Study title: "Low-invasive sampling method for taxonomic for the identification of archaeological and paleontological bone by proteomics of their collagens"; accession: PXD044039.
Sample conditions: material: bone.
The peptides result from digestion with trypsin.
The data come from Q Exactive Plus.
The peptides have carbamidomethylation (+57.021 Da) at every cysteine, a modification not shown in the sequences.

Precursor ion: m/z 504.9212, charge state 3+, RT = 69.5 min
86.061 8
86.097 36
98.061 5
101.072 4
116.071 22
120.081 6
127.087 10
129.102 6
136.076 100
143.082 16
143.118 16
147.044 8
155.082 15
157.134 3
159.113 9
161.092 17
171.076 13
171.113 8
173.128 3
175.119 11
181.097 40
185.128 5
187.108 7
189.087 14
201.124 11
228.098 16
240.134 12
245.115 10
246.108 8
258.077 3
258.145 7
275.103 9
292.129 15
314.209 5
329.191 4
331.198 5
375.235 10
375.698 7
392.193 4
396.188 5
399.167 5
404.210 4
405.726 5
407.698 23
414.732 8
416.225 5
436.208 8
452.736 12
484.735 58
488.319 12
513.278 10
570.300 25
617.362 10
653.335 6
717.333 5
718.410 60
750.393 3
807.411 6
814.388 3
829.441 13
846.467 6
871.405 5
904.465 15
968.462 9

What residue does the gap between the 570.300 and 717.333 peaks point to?
The spacing comes out at 147.033. That corresponds to methionine (M) with oxidation, residue mass 147.035.

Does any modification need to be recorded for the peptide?
Yes. Modification list: oxidation on M10.

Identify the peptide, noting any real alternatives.
STGISVPGPM[Oxidation]GPSGPR
Confidence: 99%

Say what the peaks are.
mz,ion
86.097,immonium L/I
161.092,a_2
171.076,b_2-H2O
175.119,y_1
189.087,b_2
228.098,b_3-H2O
240.134,internal GIS-H2O
246.108,b_3
258.145,internal GIS
329.191,y_3
375.698,y_8-CH4SO++
399.167,internal PGPM[Oxidation]
404.210,y_9-CH4SO++
407.698,y_8++
416.225,y_4
436.208,y_9++
452.736,y_10-CH4SO++
484.735,y_10++
513.278,y_5
570.300,y_6
653.335,y_7-CH4SO
717.333,y_7
750.393,y_8-CH4SO
807.411,y_9-CH4SO
814.388,y_8
871.405,y_9
904.465,y_10-CH4SO
968.462,y_10

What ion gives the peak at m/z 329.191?
The annotation at m/z 329.191 is y_3, which stands for the last 3 residues (GPR), charge 1+.

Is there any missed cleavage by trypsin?
No, none.

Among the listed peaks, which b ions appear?
b2 and b3.

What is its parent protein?
Collagen alpha-1(I) chain (COL1A1, P02453, Bos taurus), residues 171 to 186 (shared; other genes: 2).